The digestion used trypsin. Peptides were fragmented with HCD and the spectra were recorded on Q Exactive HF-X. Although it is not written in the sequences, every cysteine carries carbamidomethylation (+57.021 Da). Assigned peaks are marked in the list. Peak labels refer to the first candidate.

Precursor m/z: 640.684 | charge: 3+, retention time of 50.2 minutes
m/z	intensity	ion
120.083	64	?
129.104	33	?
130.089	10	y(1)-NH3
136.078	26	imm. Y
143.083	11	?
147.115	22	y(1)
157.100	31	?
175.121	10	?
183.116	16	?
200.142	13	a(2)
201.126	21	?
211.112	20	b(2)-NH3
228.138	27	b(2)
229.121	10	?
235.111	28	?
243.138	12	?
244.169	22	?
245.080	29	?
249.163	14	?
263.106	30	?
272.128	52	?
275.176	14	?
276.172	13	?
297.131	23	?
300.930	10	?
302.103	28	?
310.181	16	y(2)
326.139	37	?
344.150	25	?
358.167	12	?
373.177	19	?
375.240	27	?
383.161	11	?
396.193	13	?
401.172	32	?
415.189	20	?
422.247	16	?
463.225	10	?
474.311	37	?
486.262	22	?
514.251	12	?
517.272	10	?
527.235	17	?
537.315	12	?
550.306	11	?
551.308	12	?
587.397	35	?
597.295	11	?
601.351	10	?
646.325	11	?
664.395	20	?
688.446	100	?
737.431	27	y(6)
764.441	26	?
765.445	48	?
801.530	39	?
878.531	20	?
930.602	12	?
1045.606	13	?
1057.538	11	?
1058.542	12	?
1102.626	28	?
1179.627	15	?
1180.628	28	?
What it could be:
  INLKDELNNESINLYK - 90%
Theoretical neutral mass: 1919.0000 Da
Explained intensity: 11%
Bond coverage: 4 of 15
Residues whose order the peaks leave open: I1-N2, L3-E10, S11-L14